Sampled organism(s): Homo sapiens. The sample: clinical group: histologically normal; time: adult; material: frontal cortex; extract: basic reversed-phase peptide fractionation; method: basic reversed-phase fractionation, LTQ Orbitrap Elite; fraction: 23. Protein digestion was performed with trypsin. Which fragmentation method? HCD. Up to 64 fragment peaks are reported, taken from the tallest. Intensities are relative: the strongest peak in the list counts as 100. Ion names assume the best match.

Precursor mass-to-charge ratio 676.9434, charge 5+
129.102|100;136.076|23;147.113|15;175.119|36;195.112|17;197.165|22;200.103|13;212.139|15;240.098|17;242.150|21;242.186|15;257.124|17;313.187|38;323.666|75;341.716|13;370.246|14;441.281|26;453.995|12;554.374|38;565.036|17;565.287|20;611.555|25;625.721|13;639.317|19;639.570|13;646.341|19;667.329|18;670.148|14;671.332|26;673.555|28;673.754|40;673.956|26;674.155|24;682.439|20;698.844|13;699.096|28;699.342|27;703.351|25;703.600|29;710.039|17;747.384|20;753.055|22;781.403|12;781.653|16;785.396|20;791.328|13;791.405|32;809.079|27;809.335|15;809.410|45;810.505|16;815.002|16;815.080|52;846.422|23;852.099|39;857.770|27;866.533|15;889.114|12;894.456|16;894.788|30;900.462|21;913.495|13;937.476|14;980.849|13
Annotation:
| m/z | ion |
|---|---|
| 175.119 | y1 +R |
| 323.666 | y5²⁺ |
| 242.186 | b2 +KI |
| 370.246 | b3 +Q |
| 441.281 | b4 +A |
| 341.716 | b6²⁺ +LQ |
| 212.139 | b4-H2O²⁺ |
Sequence: KIQALQQQADEAEDRAQGLQRELDGERER
Conf.: probable, 90%
Modified residues: none
Neutral mass: 3379.681 Da